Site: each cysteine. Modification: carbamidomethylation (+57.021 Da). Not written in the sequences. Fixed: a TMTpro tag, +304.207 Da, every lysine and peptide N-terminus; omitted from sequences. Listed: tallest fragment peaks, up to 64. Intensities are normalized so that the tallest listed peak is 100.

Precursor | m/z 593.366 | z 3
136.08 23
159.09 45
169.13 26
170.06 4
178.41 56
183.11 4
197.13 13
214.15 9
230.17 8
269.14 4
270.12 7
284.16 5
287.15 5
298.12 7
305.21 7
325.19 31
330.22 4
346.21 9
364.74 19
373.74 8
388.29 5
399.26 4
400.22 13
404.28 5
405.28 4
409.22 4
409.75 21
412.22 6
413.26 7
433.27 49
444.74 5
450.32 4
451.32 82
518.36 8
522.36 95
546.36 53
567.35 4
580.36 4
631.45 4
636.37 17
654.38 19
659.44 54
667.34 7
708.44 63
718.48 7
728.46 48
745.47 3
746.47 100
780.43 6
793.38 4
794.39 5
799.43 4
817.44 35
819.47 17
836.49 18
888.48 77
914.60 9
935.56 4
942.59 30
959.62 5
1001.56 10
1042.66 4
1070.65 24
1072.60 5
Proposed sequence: QILSPVQWAK [99%]
Mods: only the fixed ones; Formula: C71[13C]14H138N16[15N]4O20; Cleavages seen: 9 of 9; Protein's organism: Homo sapiens; Specificity: one end was not made by the enzyme; Stretches of unproven order: none
Fragment assignments: 159.09 = immonium W; 169.13 = int PV-CO; 197.13 = int PV; 284.16 = int SPV; 305.21 = intact tag; 325.19 = int PVQ; 346.21 = y3-NH3++; 405.28 = a1+; 412.22 = int SPVQ; 433.27 = b1+; 451.32 = y1+; 518.36 = a2+; 522.36 = y2+; 546.36 = b2+; 631.45 = a3+; 659.44 = b3+; 708.44 = y3+; 718.48 = a4+; 728.46 = b4-H2O+; 746.47 = b4+; 819.47 = y4-NH3+; 836.49 = y4+; 914.60 = a6+; 935.56 = y5+; 942.59 = b6+; 1042.66 = a7+; 1070.65 = b7+

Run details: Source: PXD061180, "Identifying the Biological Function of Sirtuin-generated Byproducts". The specimen is from Homo sapiens. The proteins were cleaved with trypsin. How were the spectra acquired? On Orbitrap Fusion Lumos, using HCD.